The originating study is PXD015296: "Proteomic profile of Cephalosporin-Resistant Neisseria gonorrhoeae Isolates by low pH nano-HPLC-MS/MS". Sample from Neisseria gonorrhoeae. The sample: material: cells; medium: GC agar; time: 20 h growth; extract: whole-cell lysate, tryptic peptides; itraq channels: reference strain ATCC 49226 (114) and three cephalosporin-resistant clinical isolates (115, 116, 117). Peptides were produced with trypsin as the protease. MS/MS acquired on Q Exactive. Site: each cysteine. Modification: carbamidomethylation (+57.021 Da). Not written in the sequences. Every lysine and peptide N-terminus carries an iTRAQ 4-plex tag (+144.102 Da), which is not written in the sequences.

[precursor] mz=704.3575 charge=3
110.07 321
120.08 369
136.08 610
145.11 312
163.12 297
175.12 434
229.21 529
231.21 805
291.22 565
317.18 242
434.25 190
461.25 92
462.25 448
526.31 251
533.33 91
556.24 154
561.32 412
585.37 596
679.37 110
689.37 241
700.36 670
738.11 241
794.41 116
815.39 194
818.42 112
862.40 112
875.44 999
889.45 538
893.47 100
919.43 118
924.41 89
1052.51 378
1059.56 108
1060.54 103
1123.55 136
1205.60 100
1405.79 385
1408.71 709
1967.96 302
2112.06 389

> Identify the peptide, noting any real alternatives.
{"GPYVQADLAYAYEHITR": "99%"}

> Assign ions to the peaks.
110.07,Imm-H
136.08,Imm-Y
145.11,whole tag
175.12,y1
434.25,a3
462.25,b3
526.31,y4
561.32,b4
689.37,b5
818.42,y6
875.44,b7
889.45,y7
1052.51,y8
1059.56,b9
1123.55,y9
1205.60,b10-NH3